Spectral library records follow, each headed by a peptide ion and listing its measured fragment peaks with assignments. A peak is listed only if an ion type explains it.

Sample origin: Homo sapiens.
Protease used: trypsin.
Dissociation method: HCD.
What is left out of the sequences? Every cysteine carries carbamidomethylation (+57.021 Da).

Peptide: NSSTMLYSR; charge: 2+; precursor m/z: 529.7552
{857.430, 53%}(y7) {770.394, 50%}(y6) {669.347, 57%}(y5) {538.304, 100%}(y4) {521.273, 7%}(y4-NH3) {425.218, 50%}(y3) {271.108, 8%}(b3-H2O) {262.154, 19%}(y2)
{245.129, 9%}(y2-NH3) {202.084, 60%}(b2) {185.057, 22%}(b2-NH3) {175.120, 46%}(y1) {174.089, 49%}(a2) {158.094, 7%}(y1-NH3) {136.077, 43%}(imm. Y)
Assignment confidence: 99%

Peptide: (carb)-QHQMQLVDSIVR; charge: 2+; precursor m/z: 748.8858
{1188.637, 74%}(y10) {1171.618, 16%}(y10-NH3) {1060.578, 99%}(y9) {929.540, 46%}(y8) {801.481, 36%}(y7) {740.369, 62%}(precursor-NH3++) {696.284, 11%}(b5) {688.398, 33%}(y6)
{663.351, 100%}(y11++) {589.328, 30%}(y5) {571.323, 14%}(y5-H2O) {568.228, 13%}(b4) {474.302, 48%}(y4) {437.188, 35%}(b3) {420.162, 23%}(b3-NH3) {309.129, 45%}(b2)
{292.103, 14%}(b2-NH3) {266.124, 34%}(int HQ)
Assignment confidence: 99%

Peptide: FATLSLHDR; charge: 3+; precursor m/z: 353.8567
{740.403, 15%}(y6) {627.319, 63%}(y5) {610.292, 4%}(y5-NH3) {609.311, 2%}(y5-H2O) {540.288, 12%}(y4) {456.745, 5%}(y8++) {447.742, 5%}(y8-H2O++) {427.203, 20%}(y3)
{421.228, 7%}(y7++) {412.224, 2%}(y7-H2O++) {370.705, 10%}(y6++) {338.181, 1%}(int SLH) {314.163, 8%}(y5++) {290.145, 5%}(y2) {270.647, 2%}(y4++) {253.091, 2%}(int HD)
{219.112, 5%}(b2) {215.139, 6%}(int TL) {214.105, 6%}(y3++) {201.123, 3%}(int LS) {197.128, 3%}(int TL-H2O) {191.117, 19%}(a2) {187.144, 31%}(int TL-CO) {175.119, 12%}(y1)
{173.128, 3%}(int LS-CO) {173.092, 4%}(int AT) {155.081, 2%}(int AT-H2O) {145.097, 5%}(int AT-CO) {120.081, 100%}(imm. F) {110.071, 4%}(imm. H)
Assignment confidence: 99%

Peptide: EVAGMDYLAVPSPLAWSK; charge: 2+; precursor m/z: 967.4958
{1446.742, 10%}(y13) {1331.721, 9%}(y12) {1055.585, 31%}(y10) {984.557, 25%}(y9) {950.431, 7%}(b9) {885.482, 100%}(y8) {701.396, 19%}(y6) {652.344, 8%}(int PSPLAW)
{585.233, 11%}(b6-H2O) {420.223, 10%}(y3) {375.133, 17%}(int AGMD) {357.177, 9%}(b4) {339.165, 10%}(b4-H2O) {304.095, 9%}(int GMD) {282.178, 5%}(int PLA) {282.145, 10%}(b3-H2O)
{234.145, 10%}(y2) {229.119, 12%}(b2) {201.124, 15%}(a2) {136.076, 11%}(imm. Y) {129.102, 10%}(y1-H2O) {104.054, 5%}(imm. M)
Assignment confidence: 99%